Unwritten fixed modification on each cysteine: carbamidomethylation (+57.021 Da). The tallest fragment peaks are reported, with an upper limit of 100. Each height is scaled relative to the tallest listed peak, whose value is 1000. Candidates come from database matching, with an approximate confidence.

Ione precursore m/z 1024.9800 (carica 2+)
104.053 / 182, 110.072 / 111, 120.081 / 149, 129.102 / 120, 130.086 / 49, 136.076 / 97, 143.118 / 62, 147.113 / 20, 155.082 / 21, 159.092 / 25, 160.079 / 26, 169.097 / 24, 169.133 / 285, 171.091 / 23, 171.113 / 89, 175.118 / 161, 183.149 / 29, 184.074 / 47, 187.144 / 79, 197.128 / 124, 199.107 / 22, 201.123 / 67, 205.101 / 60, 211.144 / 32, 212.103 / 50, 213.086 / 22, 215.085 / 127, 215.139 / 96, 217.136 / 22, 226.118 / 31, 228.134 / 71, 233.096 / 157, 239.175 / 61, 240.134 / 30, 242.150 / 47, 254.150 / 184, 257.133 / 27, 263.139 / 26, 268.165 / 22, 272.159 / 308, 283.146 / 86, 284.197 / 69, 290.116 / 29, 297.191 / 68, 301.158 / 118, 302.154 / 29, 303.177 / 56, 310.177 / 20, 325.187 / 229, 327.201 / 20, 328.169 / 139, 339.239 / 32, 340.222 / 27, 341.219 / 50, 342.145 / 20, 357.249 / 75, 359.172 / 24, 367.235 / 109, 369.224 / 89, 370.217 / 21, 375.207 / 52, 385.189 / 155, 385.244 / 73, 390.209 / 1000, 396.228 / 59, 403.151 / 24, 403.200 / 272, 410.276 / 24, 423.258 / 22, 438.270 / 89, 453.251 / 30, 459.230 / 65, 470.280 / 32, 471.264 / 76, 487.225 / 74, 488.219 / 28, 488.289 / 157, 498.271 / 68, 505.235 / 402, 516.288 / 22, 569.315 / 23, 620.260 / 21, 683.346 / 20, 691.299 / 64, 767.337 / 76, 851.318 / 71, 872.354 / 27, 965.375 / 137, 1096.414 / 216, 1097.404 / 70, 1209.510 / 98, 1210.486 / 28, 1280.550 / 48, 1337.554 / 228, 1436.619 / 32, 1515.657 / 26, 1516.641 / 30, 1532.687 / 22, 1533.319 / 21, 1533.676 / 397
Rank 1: MTLGLPVGAIMNCADN(+0.98)SGAR
Estimated confidence: 0.99
Calculated monoisotopic mass: 2047.9489 Da
Precursor mass error: -1.7 ppm
Matched intensity: 74%
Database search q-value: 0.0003
Protein match: 60S ribosomal protein L23 (NCU02905, Q7SHJ9)
Protein positions: 15-34
Species: Neurospora crassa
Stretches of unproven order: M1-T2, L3-G4, G18-A19
Peaks accounted for: 104.05 is immonium M, 143.12 is int(LG-28), 169.13 is int(PV-28), 171.11 is int(LG), 175.12 is y1, 183.15 is int(LP-28), 187.14 is int(TL-28), 197.13 is int(PV), 205.10 is a2, 211.14 is int(LP), 215.09 is b2-18, 215.14 is int(TL), 228.13 is int(VGA), 233.10 is b2, 242.15 is int(GAI), 254.15 is int(PVG), 268.17 is int(GLP), 272.16 is int(TLG), 284.20 is int(LGL), 303.18 is y3, 325.19 is int(PVGA), 328.17 is b3-18, 341.22 is int(VGAI), 359.17 is int(IMN), 367.24 is int(GLPV), 375.21 is a4, 385.19 is b4-18, 385.24 is int(TLGL), 390.21 is y4, 403.20 is b4, 438.27 is int(PVGAI), 487.23 is y5-18, 488.29 is a5, 498.27 is b5-18, 505.24 is y5, 516.29 is b5, 620.26 is y6, 691.30 is y7, 767.34 is y15(2+), 851.32 is y8, 965.38 is y9, 1096.41 is y10, 1209.51 is y11, 1280.55 is y12, 1337.55 is y13, 1436.62 is y14, 1515.66 is y15-18, 1516.64 is y15-17, 1533.68 is y15

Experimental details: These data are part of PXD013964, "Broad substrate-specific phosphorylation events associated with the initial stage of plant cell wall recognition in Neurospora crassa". Organism of origin: Neurospora crassa. Conditions of this sample: strain: FGSC 2489; genotype: wild type; medium: Vogel's salts, pre-grown on 2% sucrose; treatment: glucomannodextrins; dose: 2 mM; time: 2 minute. Protease: trypsin. Spectrometer: Q Exactive.